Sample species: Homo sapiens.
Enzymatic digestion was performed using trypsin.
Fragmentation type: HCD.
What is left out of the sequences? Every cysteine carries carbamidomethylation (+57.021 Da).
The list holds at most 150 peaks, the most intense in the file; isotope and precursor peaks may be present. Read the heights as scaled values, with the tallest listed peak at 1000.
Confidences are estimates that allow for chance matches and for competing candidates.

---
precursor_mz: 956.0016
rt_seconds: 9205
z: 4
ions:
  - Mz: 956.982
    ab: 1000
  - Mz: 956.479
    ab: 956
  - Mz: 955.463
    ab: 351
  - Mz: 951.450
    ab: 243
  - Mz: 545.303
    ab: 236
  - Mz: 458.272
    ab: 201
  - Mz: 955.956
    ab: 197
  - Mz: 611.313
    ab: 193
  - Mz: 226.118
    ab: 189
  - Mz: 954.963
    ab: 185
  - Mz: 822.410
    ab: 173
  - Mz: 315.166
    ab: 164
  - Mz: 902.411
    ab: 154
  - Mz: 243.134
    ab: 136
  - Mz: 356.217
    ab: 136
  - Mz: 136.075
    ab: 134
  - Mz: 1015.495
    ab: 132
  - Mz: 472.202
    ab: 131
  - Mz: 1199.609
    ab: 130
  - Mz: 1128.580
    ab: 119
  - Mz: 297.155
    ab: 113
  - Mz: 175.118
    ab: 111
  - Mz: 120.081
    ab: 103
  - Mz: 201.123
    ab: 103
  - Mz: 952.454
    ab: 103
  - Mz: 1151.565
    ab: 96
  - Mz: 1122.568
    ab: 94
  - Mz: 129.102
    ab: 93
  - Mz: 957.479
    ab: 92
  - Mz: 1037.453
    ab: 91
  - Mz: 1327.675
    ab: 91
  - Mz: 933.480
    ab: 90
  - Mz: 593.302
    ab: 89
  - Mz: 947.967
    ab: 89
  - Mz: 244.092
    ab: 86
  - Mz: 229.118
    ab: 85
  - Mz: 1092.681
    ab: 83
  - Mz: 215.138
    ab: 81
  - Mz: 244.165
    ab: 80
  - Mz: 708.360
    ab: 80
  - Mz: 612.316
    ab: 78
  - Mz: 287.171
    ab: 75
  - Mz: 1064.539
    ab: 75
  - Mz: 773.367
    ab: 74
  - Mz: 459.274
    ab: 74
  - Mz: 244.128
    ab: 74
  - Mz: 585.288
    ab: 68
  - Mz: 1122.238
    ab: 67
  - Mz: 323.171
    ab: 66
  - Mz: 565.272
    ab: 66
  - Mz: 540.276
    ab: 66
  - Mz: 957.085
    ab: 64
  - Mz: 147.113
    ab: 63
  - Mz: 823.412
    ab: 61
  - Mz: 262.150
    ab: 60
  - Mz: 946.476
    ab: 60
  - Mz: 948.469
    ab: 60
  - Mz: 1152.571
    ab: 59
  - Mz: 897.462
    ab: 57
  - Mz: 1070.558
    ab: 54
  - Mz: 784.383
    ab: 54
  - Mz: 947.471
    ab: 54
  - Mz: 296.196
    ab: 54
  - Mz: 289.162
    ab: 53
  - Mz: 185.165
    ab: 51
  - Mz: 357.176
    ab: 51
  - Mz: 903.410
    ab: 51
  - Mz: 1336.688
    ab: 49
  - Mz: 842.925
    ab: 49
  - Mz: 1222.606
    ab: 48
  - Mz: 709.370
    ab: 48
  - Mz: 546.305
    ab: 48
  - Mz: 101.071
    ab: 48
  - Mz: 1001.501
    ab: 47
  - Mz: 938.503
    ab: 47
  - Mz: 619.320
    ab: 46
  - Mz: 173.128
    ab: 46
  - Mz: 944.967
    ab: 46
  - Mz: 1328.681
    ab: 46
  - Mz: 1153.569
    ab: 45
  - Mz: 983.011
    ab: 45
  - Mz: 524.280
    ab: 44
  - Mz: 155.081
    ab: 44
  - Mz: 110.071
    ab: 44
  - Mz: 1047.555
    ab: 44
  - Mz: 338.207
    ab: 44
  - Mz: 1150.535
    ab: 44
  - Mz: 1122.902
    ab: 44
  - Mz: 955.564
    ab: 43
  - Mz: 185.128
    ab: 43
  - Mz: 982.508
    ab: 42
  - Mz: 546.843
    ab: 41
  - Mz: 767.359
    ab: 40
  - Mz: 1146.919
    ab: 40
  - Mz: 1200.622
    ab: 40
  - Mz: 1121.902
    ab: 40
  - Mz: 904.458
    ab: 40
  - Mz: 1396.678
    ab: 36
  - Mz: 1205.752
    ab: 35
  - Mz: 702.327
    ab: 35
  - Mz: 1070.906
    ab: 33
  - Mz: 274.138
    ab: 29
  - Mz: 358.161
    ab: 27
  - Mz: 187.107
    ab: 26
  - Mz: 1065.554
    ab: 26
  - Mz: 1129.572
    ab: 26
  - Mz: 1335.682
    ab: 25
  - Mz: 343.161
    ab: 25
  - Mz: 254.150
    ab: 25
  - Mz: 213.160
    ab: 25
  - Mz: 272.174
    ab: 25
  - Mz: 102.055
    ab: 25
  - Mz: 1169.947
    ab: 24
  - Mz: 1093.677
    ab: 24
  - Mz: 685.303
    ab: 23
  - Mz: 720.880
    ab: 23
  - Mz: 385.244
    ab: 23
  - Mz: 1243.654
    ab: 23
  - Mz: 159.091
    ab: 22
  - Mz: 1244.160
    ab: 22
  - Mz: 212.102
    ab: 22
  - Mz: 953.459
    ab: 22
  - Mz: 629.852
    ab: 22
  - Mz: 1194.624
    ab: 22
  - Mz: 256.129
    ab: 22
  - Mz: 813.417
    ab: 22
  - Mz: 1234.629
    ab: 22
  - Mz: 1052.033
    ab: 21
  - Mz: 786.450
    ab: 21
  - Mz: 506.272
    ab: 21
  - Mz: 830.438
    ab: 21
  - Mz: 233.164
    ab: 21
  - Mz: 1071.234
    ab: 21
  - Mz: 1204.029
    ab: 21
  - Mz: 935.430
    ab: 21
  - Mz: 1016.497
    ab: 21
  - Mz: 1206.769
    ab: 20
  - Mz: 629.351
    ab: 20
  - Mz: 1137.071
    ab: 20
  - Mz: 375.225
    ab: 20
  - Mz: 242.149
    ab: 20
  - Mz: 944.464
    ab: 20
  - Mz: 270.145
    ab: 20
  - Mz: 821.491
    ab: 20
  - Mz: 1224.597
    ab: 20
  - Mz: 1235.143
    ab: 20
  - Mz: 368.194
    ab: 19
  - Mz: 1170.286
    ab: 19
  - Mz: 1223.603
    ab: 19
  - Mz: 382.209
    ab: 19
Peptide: ATAAPAGAPPQPQDLEFTKLPN[+0.9840]GLVIASLENYSPVSR
Reliability: about even
Other possibilities: ATAAPAGAPPQPQDLEFTKLPNGLVIASLENYSPVSR via the M+1 peak - less likely; ATAAPAGAPPQPQ[+0.9840]DLEFTKLPNGLVIASLENYSPVSR - less likely
Protein: Cytochrome b-c1 complex subunit 2, mitochondrial (UQCRC2, P22695) | Protein's organism: Homo sapiens | Observed mass: 3819.977 Da
Peak assignments, taking the likeliest candidate: immonium Q 101.07; immonium E 102.06; immonium F 120.08; immonium Y 136.08; b(2)-H2O+ 155.08; internal SL-CO 173.13; y(1)+ 175.12; internal IA 185.13; internal LV-CO 185.17; internal VS 187.11; internal SL 201.12; internal LV 213.16; internal LE-CO 215.14; b(3)-H2O+ 226.12; internal DL 229.12; internal LE 243.13; internal QD 244.09; b(3)+ 244.13; y(2)+ 262.15; a(4)+ 287.17; b(4)-H2O+ 297.16; b(4)+ 315.17; internal PPQ 323.17; internal QDL 357.18; internal DLE 358.16; internal IASL 385.24; y(4)+ 458.27; y(4)+ isotope 459.27; b(7)+ 540.28; y(5)+ 545.30; y(5)+ isotope 546.31; b(8)-H2O+ 593.30; b(8)+ 611.31; b(8)+ isotope 612.32; b(9)+ 708.36; y(7)+ 822.41; y(7)+ isotope 823.41; b(11)+ 933.48; b(19)++ 946.48; y(8)+ 951.45; y(8)+ isotope 952.45; y(8)+ 2nd isotope 953.46; y(9)+ 1064.54; b(23)-H2O++ 1128.58; y(10)+ 1151.57; y(10)+ isotope 1152.57; y(10)+ 2nd isotope 1153.57; y(11)+ 1222.61; y(11)+ isotope 1223.60; y(11)+ 2nd isotope 1224.60; b(25)-H2O++ 1234.63; b(25)++ 1243.65; b(25)++ isotope 1244.16; y(12)+ 1335.68